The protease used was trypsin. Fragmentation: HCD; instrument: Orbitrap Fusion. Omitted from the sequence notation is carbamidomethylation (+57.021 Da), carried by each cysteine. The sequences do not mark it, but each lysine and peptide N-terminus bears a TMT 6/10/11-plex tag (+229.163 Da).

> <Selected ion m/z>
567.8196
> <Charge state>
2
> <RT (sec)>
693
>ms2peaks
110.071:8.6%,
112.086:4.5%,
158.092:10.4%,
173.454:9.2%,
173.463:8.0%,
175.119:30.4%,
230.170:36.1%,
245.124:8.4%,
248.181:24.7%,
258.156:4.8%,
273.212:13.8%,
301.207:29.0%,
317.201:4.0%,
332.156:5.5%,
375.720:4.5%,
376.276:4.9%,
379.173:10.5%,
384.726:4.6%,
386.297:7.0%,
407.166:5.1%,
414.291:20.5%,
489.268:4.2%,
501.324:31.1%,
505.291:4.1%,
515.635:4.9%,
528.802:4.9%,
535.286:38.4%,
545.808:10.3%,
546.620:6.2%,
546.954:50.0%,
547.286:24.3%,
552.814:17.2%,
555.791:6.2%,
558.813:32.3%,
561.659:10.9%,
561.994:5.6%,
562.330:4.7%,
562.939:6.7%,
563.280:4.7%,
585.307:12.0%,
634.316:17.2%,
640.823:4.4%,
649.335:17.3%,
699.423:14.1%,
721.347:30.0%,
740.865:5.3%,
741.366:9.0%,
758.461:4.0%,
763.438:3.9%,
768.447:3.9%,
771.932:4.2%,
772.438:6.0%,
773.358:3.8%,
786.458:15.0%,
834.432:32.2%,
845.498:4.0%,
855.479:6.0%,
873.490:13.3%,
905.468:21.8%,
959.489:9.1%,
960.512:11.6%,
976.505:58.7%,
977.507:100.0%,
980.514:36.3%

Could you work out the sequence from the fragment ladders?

Precursor m/z 567.8196 at 2+ works out to 1133.625 Da neutral mass.

y series (read from the C-terminus; start 19.018, water plus a proton):
y1 175.119: +156.101 = R
y ion 634.316: +459.197 = a stretch of undetermined residues
y ion 721.347: +87.031 = S
y ion 834.432: +113.085 = L/I
Gap between the last y ion and the whole peptide (MH+): 300.20 = A with the terminal +229.16

Beginning at a proton (1.007), read the b ions from the N-terminus:
b1 301.207: +300.200 = A with the terminal +229.16
b2 414.291: +113.084 = L/I
b3 501.324: +87.033 = S
b5 699.423: +198.099 = tentatively P + T, order unknown
b6 786.458: +87.035 = S
b7 873.490: +87.032 = S
b8 960.512: +87.022 = S
Subtract the last b ion from the whole peptide (MH+, less water): 156.11 = R

Result: ALS[198.099 Da]SSSR, incomplete where a mass is shown. Each L may be isoleucine.

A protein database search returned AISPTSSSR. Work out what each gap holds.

198.099 Da is PT, whose residues add up to 198.100.
The peptide's calculated mass is 1133.624 Da.

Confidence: secure, 99%
Fragment assignments:
Imm-R-NH3	112.086
y1-NH3	158.092
y1	175.119
whole tag	230.170
y2-NH3	245.124
a1	273.212
b1	301.207
y3-NH3	332.156
a2	386.297
b2	414.291
b3	501.324
precursor-H2O++	558.813
y6	634.316
b5	699.423
y7	721.347
a6	758.461
b6-H2O	768.447
b6	786.458
y8	834.432
a7	845.498
b7-H2O	855.479
b7	873.490
b8	960.512